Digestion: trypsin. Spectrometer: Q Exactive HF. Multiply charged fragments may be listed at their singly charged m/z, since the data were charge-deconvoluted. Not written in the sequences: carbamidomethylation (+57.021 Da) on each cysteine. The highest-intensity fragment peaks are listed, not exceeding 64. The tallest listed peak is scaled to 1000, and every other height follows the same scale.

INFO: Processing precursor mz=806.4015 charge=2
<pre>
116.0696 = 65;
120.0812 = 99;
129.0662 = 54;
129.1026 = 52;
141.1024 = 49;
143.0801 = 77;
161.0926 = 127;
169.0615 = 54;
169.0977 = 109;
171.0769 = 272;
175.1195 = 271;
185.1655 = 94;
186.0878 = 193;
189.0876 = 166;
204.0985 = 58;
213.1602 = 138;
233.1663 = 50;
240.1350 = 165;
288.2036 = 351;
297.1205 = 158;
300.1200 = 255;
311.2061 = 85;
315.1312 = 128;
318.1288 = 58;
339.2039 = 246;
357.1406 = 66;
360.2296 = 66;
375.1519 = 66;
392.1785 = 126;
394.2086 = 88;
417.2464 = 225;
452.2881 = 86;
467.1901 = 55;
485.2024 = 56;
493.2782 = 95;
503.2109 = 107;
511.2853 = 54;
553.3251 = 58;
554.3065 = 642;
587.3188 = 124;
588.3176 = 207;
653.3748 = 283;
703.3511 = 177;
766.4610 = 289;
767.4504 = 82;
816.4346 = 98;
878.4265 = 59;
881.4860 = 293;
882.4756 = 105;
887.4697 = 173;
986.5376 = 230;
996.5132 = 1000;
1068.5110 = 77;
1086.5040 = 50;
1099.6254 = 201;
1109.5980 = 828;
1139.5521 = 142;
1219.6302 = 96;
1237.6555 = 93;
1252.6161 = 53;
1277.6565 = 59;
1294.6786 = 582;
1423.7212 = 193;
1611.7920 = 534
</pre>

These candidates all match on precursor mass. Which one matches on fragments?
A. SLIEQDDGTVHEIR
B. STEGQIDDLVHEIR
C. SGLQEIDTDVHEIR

B, that is, STEGQIDDLVHEIR. b and y ions matched in the spectrum: 5 for A, 16 for B and 5 for C.

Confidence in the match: 0.99
Marked peaks: 161.0926 a2, 171.0769 b2-H2O, 175.1195 y1, 185.1655 int LV-CO, 186.0878 int GQ, 189.0876 b2, 213.1602 int LV, 288.2036 y2, 297.1205 int EGQ-H2O, 300.1200 b3-H2O, 315.1312 int EGQ, 318.1288 b3, 357.1406 b4-H2O, 375.1519 b4, 417.2464 y3, 485.2024 b5-H2O, 503.2109 b5, 554.3065 y4, 653.3748 y5, 766.4610 y6, 881.4860 y7, 996.5132 y8, 1109.5980 y9, 1237.6555 y10, 1277.6565 y11-NH3, 1294.6786 y11, 1423.7212 y12, 1611.7920 parent